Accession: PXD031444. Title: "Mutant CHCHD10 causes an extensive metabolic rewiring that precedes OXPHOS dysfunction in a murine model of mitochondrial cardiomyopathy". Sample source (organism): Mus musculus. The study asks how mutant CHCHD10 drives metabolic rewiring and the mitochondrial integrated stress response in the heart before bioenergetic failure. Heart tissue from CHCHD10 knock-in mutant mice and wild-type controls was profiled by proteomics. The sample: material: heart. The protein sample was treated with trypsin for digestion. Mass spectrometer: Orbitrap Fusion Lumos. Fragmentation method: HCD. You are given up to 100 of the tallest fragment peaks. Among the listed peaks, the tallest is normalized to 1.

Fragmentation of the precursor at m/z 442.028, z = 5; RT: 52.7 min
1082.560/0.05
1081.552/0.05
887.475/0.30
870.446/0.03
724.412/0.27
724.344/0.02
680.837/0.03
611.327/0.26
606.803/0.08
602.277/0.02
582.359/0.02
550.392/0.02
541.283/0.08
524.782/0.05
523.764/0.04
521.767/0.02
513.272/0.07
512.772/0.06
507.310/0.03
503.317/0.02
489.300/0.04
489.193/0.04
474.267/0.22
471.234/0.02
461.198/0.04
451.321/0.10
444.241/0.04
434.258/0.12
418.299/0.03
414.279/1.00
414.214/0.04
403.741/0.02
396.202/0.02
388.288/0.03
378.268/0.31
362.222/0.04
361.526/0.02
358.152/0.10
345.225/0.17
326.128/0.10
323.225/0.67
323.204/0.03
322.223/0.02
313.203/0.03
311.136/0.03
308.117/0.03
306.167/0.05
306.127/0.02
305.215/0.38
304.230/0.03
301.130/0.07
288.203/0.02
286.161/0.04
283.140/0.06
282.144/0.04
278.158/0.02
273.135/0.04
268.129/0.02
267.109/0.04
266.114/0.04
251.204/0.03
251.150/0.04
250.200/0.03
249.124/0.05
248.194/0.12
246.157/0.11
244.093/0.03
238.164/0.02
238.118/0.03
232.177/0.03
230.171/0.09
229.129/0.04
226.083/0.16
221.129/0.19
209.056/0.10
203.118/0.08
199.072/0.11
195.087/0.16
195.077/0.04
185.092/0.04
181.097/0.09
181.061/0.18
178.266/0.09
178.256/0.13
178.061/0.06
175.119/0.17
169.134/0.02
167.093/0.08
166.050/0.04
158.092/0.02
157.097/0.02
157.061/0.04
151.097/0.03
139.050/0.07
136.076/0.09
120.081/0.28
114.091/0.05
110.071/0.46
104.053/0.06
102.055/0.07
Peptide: (+304.21)-ENPTTFMGHYLHEVAR
Match probability: 99%
PTMs: a TMTpro tag on the N-terminus | Elemental formula: C92[13C]7H149N25[15N]2O28S | Calculated mass: 2205.0962 Da | Matched intensity: 41% | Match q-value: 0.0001 | Source protein: Albumin (Alb, P07724) | Protein positions: 153-168 | Species: Mus musculus | Observed mass: 2205.104 Da
Fragment matches:
y(1) +R 175.119
y(2) +A 246.157
y(3) +V 345.225
y(4) +E 474.267
y(5) +H 611.327
y(5)++ 306.167
y(6) +L 724.412
y(7) +Y 887.475
y(7)++ 444.241
y(8)++ +H 512.772
y(9) +G 1081.552
y(9)++ 541.283
y(10)++ +M 606.803
b(1) +(+304.21)-E 434.258
y(1)-NH3 158.092
y(2)-NH3 229.129
y(7)-NH3 870.446
internal-MGH 326.128
internal-GHY 358.152
internal-HYL 414.214
internal-GHYL 471.234
internal-MGHY 489.193
imm(E) 102.055
imm(M) 104.053
imm(H) 110.071
imm(F) 120.081
imm(Y) 136.076
cleaved tag 305.215
y(8)++ M+1 513.272
y(9) M+1 1082.560